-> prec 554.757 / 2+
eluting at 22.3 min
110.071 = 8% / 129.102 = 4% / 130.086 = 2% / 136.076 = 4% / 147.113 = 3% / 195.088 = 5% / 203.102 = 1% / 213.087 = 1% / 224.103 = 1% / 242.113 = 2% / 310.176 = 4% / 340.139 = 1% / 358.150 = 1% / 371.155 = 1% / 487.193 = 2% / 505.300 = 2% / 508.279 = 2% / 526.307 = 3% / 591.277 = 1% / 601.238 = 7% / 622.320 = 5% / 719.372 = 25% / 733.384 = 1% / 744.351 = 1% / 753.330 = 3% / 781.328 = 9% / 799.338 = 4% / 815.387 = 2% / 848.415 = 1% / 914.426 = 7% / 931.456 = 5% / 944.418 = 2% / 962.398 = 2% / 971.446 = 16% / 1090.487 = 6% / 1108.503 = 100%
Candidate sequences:
  HGYENPTYK - 99%
Mods: none
Chemical formula: C50H69N13O16
Calculated mass: 1107.4985 Da
Explained intensity: 76%
Bond coverage: 7 of 8
From protein: Amyloid beta precursor like protein 2 (APLP2, Q06481)
Protein positions: 748-756
Protein's organism: Homo sapiens
Order not fixed by the main ion series: P6-T7
Peaks accounted for:
110.071 = 8% immonium H / 129.102 = 4% y1-H2O / 130.086 = 2% y1-NH3 / 136.076 = 4% immonium Y / 147.113 = 3% y1 / 195.088 = 5% b2 / 203.102 = 1% unassigned / 213.087 = 1% unassigned / 224.103 = 1% unassigned / 242.113 = 2% unassigned / 310.176 = 4% y2 / 340.139 = 1% b3-H2O / 358.150 = 1% b3 / 371.155 = 1% unassigned / 487.193 = 2% b4 / 505.300 = 2% unassigned / 508.279 = 2% y4 / 526.307 = 3% unassigned / 591.277 = 1% unassigned / 601.238 = 7% b5 / 622.320 = 5% y5 / 719.372 = 25% unassigned / 733.384 = 1% unassigned / 744.351 = 1% unassigned / 753.330 = 3% unassigned / 781.328 = 9% b7-H2O / 799.338 = 4% b7 / 815.387 = 2% unassigned / 848.415 = 1% unassigned / 914.426 = 7% y7 / 931.456 = 5% unassigned / 944.418 = 2% unassigned / 962.398 = 2% b8 / 971.446 = 16% y8 / 1090.487 = 6% unassigned / 1108.503 = 100% precursor

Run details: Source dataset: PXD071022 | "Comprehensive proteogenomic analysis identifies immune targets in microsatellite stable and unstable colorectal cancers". Origin (species): Homo sapiens. The peptides were analyzed without enzymatic digestion. The instrument in this experiment was Orbitrap Ascend.